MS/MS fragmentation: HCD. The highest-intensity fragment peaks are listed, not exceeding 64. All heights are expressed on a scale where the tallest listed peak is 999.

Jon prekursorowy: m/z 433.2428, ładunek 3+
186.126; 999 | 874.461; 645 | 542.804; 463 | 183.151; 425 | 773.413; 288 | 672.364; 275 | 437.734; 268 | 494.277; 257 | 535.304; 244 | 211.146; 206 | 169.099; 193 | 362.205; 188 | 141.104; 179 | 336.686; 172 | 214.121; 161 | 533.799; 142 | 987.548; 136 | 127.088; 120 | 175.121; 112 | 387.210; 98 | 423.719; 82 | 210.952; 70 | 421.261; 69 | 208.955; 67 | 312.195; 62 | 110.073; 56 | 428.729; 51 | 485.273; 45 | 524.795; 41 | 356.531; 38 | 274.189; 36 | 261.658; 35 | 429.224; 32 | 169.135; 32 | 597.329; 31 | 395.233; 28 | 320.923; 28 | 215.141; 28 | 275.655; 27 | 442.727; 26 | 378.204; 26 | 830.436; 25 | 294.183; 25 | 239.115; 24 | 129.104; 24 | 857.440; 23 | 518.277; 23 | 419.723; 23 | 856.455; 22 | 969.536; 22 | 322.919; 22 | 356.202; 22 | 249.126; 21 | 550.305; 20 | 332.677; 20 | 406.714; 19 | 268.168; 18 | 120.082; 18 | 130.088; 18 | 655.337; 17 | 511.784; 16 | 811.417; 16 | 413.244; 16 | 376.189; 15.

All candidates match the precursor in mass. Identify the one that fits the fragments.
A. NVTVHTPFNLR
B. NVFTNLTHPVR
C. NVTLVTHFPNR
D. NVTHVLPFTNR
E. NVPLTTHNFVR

The answer is E.

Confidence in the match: 99%
Fragment ions: y1+ = 175.121; y2+ = 274.189; y3+ = 421.261; y4+ = 535.304; y5+ = 672.364; y5++ = 336.686; y6+ = 773.413; y6++ = 387.210; y7+ = 874.461; y7++ = 437.734; y8+ = 987.548; y8++ = 494.277; y9++ = 542.804; y9+++ = 362.205; b2+ = 214.121; y4-NH3+ = 518.277; y5-NH3+ = 655.337; y6-H2O++ = 378.204; y7-H2O+ = 856.455; y7-NH3+ = 857.440; y7-H2O++ = 428.729; y7-NH3++ = 429.224; y8-H2O+ = 969.536; y8-H2O++ = 485.273; y9-H2O++ = 533.799; a2+ = 186.126; int PL-CO = 183.151; int PL = 211.146; int LT = 215.141; int TH = 239.115; int PLT-H2O = 294.183; int PLT = 312.195; int PLTT = 413.244; int PLTTH = 550.305; immonium H = 110.073; immonium F = 120.082